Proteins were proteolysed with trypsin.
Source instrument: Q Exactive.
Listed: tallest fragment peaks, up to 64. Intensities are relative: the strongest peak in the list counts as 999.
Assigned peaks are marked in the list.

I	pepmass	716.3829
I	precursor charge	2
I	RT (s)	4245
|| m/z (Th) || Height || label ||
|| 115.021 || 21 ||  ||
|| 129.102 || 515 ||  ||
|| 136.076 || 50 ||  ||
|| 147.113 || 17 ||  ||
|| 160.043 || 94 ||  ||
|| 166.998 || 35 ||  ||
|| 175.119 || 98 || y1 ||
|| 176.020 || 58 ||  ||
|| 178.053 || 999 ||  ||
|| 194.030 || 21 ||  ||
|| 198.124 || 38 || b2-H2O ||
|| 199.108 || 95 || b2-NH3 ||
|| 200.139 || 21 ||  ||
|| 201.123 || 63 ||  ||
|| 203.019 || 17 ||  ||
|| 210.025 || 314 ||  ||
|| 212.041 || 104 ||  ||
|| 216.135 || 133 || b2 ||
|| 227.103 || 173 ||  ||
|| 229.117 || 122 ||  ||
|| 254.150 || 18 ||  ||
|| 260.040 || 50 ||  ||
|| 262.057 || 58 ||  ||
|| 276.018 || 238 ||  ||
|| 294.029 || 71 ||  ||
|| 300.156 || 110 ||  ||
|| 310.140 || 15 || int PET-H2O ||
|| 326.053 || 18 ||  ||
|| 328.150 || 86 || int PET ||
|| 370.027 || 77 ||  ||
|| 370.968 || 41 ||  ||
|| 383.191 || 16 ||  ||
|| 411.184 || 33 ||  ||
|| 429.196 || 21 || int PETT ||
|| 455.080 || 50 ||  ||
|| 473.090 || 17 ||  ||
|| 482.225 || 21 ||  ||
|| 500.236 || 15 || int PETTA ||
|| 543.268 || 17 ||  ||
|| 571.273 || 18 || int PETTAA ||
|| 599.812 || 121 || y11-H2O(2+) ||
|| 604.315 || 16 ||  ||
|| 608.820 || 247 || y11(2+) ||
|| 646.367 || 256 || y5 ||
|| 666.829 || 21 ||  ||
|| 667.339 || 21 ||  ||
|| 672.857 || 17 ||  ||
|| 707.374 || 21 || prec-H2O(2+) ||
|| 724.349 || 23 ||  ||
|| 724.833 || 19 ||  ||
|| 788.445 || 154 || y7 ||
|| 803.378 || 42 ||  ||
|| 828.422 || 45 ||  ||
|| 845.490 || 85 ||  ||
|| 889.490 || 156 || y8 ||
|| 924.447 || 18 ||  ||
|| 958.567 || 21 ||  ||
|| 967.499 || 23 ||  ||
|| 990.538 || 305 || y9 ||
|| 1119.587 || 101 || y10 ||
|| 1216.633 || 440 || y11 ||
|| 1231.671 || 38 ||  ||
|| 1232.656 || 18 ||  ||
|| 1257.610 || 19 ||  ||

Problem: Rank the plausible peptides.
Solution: SKPETTAAPNFLR (0.99)

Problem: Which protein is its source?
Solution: Glutamine--tRNA ligase (glnS, Q9I2U8), residues 2 to 14.

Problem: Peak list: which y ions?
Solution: y1, y5, y7, y8, y9, y10 and y11.

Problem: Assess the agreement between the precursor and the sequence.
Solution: theoretical_mz=716.3832; error=-0.4 ppm.

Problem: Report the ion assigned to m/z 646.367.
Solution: For m/z 646.367, the assignment is y5: the last 5 residues (PNFLR), charge 1+.